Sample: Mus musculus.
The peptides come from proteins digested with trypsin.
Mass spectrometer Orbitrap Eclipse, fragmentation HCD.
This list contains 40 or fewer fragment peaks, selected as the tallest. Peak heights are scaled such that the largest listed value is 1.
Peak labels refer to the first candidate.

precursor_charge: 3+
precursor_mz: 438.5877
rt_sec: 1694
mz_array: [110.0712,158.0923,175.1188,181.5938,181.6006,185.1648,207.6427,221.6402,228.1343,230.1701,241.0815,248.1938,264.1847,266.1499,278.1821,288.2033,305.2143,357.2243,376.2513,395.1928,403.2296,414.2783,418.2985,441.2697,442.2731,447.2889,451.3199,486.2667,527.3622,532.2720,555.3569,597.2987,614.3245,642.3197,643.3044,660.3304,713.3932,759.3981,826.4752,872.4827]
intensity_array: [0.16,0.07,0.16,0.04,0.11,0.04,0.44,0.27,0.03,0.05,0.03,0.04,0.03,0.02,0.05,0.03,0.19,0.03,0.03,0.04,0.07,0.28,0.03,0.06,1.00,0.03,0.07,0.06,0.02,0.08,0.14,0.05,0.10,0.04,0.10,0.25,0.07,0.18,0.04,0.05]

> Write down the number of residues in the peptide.
A total of 8 residues.

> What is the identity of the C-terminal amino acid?
Arginine, R.

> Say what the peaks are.
y1	175.1188
y2	288.2033
y3	403.2296
y4	532.2720
y5	660.3304
y6	759.3981
y7	872.4827
b1	442.2731
b1 2+	221.6402
b2	555.3569
b2 2+	278.1821
y1-NH3	158.0923
y5-H2O	642.3197
y5-NH3	643.3044
a1	414.2783
a2	527.3622
int(VQ)	228.1343
Imm-H	110.0712
whole tag	305.2143

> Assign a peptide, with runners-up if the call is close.
(+304.21)-HLVQES(+27.99)LR - high, 90%

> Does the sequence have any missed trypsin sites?
Zero missed sites.

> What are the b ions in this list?
b1 and b2.